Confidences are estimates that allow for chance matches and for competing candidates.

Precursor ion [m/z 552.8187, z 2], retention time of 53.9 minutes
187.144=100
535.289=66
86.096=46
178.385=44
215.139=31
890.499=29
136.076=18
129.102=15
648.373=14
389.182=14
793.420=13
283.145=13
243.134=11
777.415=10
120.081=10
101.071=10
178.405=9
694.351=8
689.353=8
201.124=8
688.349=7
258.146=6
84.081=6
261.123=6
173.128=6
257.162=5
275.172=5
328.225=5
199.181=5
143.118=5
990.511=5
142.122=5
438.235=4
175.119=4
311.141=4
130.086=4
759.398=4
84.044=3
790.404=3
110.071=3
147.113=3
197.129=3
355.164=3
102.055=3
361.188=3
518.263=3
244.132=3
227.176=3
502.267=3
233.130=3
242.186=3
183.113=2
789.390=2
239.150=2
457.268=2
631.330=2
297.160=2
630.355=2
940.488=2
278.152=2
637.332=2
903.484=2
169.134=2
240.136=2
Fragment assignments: 187.144 a2 | 535.289 y4 | 86.096 immonium L/I | 215.139 b2 | 890.499 y7 | 136.076 immonium Y | 129.102 y1-H2O | 648.373 y5 | 389.182 int(PYQ) | 243.134 int(LE) | 777.415 y6 | 101.071 immonium Q | 258.146 y2-NH3 | 84.081 immonium K-NH3 | 261.123 int(PY) | 257.162 y2-H2O | 275.172 y2 | 328.225 b3 | 199.181 int(IL-CO) | 438.235 y3 | 130.086 y1-NH3 | 759.398 y6-H2O | 84.044 immonium E-H2O | 147.113 y1 | 197.129 b2-H2O | 102.055 immonium E | 518.263 y4-NH3 | 227.176 int(IL) | 502.267 int(IPYQ) | 233.130 int(PY-CO) | 457.268 b4
Rank 1: TILEIPYQK
Probability: 99%
Modified residues: none
Elemental formula: C52H85N11O15
Calculated monoisotopic mass: 1103.6227 Da
Mass error: +0.2 ppm
Matched intensity: 70%
Backbone bonds with an ion: 7 of 8
Cleavage: one end was not made by the enzyme
Residues whose order the peaks leave open: T1-I2

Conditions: This sample is of Homo sapiens origin. Experimental condition: material: facial skin (microdermabrasion sample). Proteins were cut into peptides with trypsin. MS/MS on Orbitrap Fusion Lumos, fragmentation by HCD.